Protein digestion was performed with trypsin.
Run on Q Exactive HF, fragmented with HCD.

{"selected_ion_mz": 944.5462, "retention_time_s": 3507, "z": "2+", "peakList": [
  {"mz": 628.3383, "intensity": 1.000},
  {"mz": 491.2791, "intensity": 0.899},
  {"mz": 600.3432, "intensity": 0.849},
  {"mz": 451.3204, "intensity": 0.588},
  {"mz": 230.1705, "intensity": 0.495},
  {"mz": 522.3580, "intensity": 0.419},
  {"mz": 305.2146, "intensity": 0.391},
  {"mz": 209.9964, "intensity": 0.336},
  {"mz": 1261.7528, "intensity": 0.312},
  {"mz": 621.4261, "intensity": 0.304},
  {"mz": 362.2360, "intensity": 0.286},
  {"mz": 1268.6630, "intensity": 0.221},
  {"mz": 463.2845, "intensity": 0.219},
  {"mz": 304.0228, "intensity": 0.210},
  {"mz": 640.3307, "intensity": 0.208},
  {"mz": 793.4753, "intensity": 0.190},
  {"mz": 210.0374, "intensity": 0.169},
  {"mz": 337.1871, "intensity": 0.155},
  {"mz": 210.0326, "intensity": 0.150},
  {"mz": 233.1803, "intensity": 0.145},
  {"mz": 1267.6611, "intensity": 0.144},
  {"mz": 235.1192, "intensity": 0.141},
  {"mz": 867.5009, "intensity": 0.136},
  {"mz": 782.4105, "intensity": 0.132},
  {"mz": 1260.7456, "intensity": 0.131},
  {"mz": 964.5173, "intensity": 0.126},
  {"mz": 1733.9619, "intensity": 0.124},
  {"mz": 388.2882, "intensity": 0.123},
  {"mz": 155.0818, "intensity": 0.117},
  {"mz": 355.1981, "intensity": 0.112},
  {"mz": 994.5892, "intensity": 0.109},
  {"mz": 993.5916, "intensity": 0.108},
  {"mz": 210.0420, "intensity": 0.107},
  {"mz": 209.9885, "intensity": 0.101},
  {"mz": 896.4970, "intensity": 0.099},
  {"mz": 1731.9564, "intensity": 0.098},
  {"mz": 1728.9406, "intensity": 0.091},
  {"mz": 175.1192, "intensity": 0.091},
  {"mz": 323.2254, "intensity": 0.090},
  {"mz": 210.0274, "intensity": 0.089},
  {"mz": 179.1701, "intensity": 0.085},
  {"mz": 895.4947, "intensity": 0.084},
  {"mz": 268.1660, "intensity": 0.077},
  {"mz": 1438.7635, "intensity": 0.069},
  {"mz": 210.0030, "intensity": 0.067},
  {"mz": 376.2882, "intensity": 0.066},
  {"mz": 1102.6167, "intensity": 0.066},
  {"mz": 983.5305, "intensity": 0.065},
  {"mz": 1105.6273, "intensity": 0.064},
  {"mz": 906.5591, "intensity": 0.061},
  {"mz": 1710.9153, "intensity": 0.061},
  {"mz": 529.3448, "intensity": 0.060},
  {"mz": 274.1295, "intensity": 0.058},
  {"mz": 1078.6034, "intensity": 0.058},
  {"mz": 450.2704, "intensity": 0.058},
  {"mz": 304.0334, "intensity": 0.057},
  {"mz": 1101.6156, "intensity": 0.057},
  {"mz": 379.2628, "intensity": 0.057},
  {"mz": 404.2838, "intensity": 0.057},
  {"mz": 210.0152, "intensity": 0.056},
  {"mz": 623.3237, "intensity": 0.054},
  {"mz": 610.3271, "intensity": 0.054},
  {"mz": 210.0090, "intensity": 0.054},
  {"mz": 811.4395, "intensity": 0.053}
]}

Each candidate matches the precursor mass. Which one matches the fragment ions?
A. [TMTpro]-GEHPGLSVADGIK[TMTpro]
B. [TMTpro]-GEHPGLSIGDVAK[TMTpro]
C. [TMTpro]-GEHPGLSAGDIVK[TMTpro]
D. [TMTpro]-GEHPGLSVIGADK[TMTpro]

Option B. Ion matches (b and y): 11 for A, 13 for B, 9 for C and 9 for D.

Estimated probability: 99%
Peaks accounted for:
internal PG 155.0818
internal HP 235.1192
internal PGL 268.1660
cleaved tag 305.2146
internal PGLS 355.1981
b1 362.2360
y1 451.3204
a2 463.2845
b2 491.2791
y2 522.3580
a3 600.3432
b3-H2O 610.3271
y3 621.4261
b3 628.3383
b5 782.4105
y5 793.4753
a6 867.5009
b6 895.4947
y6 906.5591
b7-H2O 964.5173
y7 993.5916
y7 M+1 994.5892
y10 1260.7456
b10 1267.6611
b10 M+1 1268.6630